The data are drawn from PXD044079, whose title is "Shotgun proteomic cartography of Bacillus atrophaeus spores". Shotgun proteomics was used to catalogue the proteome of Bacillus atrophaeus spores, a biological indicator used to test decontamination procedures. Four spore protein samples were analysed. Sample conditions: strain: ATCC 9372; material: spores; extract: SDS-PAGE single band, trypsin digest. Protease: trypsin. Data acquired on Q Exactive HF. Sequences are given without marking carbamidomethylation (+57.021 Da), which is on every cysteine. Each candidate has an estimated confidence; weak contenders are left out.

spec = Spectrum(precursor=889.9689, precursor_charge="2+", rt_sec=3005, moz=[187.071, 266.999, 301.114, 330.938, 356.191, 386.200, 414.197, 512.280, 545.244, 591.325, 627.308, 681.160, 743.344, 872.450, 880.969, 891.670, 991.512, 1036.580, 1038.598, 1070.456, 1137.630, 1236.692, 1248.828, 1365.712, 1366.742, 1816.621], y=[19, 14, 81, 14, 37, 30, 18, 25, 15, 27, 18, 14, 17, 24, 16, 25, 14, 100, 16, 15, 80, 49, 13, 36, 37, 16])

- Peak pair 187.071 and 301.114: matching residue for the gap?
  Delta = 114.043; match: asparagine (N) (residue mass 114.043).

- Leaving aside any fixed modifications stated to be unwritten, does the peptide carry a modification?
  No, nothing to report.

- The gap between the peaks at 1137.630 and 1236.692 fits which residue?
  The residue mass of valine (V) is 99.068, which matches the gap of 99.062.

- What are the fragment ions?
  512.280 y(4), 627.308 y(5) +D, 1036.580 y(9), 1137.630 y(10) +T, 1236.692 y(11) +V, 187.071 b(2) +GE, 301.114 b(3) +N, 414.197 b(4) +I, 743.344 b(7) +EVT, 386.200 a(4), 880.969 parent-H2O²⁺

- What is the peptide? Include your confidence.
  GENIEVTPALKDHVEK
Match confidence: near certain

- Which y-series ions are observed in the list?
  y4, y5, y9, y10 and y11.

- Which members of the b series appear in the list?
  b2, b3, b4 and b7.

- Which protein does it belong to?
  Ribosome hibernation promoting factor (hpf, A0ABM5M1D2), residues 7 to 22.